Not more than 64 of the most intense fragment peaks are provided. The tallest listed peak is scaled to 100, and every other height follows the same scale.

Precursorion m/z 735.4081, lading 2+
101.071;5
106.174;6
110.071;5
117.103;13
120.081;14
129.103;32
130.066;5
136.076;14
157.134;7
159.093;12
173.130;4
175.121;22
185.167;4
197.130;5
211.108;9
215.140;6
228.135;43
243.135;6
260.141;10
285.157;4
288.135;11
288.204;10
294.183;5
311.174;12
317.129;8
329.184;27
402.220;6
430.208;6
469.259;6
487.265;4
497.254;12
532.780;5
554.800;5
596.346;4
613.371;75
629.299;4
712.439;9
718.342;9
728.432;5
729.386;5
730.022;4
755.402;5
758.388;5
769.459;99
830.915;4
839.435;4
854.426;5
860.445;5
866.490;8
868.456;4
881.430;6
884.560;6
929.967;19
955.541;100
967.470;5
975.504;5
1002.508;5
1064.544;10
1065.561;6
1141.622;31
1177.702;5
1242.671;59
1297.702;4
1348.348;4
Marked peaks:
y1	175.121
y2	288.204
y5	613.371
y6	712.439
y7	769.459
y8	955.541
y9	1141.622
y10	1242.671
b2	228.135
b3	329.184
y5-NH3	596.346
b2-NH3	211.108
b3-H2O	311.174
b4-H2O	497.254
int. VP	197.130
int. EL-CO	215.140
int. EL	243.135
int. TW-CO	260.141
int. TW	288.135
immonium Q	101.071
immonium W	159.093
ID: VQTWWGVPVELR
Est. probability: 90%
PTMs: none | Chemical formula: C70H104N18O17 | Calculated monoisotopic mass: 1468.7827 Da | Share of listed intensity explained: 66% | Residues whose order the peaks leave open: V1-Q2, P8-E10

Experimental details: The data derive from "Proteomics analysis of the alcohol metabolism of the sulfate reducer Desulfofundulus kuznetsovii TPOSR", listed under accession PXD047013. The sample derives from Desulfofundulus sp. TPOSR. Recorded for this sample: strain: TPOSR (DSM 110707); genome: GCF_011393055.1; material: cells; treatment: lactate (20 mM) as electron donor; time: mid-exponential phase. The digesting enzyme was trypsin. Spectra were acquired by HCD fragmentation; the instrument was Orbitrap Exploris 480.